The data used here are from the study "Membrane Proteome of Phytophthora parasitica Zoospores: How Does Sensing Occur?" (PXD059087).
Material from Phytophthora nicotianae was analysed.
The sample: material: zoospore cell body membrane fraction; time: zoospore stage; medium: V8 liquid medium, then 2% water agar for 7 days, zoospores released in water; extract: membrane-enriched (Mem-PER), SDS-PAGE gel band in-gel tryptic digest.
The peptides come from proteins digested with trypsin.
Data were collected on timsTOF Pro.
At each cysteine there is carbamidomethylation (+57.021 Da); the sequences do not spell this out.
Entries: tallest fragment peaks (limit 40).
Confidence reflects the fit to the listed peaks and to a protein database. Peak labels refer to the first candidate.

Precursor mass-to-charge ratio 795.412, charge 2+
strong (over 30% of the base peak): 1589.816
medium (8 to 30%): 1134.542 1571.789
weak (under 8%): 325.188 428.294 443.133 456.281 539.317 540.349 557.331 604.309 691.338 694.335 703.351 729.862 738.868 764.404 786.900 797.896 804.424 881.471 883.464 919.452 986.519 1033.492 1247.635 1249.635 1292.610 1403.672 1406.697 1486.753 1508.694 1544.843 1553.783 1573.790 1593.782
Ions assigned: p (1589.816) | y10 (1134.542) | y6 (691.338) | y9 (1033.492) | y8 (919.452) | p-17^2 (786.900) | b5 (456.281) | y11 (1247.635) | y7 (804.424) | y14^2 (738.868) | y5 (604.309) | b6 (557.331) | b4-18 (325.188) | y14-18^2 (729.862) | b10 (986.519) | b9-18 (881.471) | y13^2 (703.351) | b6-18 (539.317)
Hits: {"LAGTLTNDLSSENVR": "99%"}
Monoisotopic mass: 1588.8057 Da
Explained intensity: 71%
Backbone bonds with an ion: 9 of 14
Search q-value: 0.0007
Residues whose order the peaks leave open: G3-T4, S11-R15